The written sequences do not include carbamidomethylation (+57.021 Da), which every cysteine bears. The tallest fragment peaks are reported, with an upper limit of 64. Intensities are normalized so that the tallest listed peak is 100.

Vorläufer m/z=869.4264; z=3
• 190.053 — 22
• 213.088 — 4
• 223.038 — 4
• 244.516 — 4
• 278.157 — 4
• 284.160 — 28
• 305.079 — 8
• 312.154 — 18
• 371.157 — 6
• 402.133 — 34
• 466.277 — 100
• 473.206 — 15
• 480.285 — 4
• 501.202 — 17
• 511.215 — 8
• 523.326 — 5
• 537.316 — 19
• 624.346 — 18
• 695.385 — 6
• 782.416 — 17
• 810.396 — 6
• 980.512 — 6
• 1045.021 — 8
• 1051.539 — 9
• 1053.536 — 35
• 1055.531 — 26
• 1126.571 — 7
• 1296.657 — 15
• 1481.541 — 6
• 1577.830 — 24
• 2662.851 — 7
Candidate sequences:
* (ac)-M(ox)DPVPGTDSAPLAGLAWSSASAPPPR (99%)
Elemental formula: C114H176N30O38S; Monoisotopic mass: 2605.2483 Da; Matched intensity: 82%; Protein match: Multivesicular body subunit 12A (MVB12A, Q96EY5); Position in protein: 1-26; Organism: Homo sapiens; Residues whose order the peaks leave open: P5-A10, P11-A13, G14-L15, W17-S18, P23-R26
Assignments: [(466.277, "y4"), (537.316, "y5"), (624.346, "y6"), (695.385, "y7"), (782.416, "y8"), (1055.531, "y10"), (1126.571, "y11"), (1296.657, "y13"), (1577.830, "y16"), (1053.536, "y22^2"), (190.053, "b1"), (305.079, "b2"), (402.133, "b3"), (501.202, "b4"), (1045.021, "y22-17^2"), (473.206, "a4"), (213.088, "int DP"), (312.154, "int DPV"), (371.157, "int PGTD"), (523.326, "int PLAGLA")]

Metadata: Species sampled: Homo sapiens. Exosomes isolated from cell line culture supernatants, efficiently solubilized and digested; LC-MS/MS on a Q Exactive. Conditions of this sample: strain: OVCAR5; material: exosomes from cell culture; health: epithelial ovarian cancer; method: Q Exactive LC-MS/MS. Digestion protease: trypsin. Fragmentation by HCD.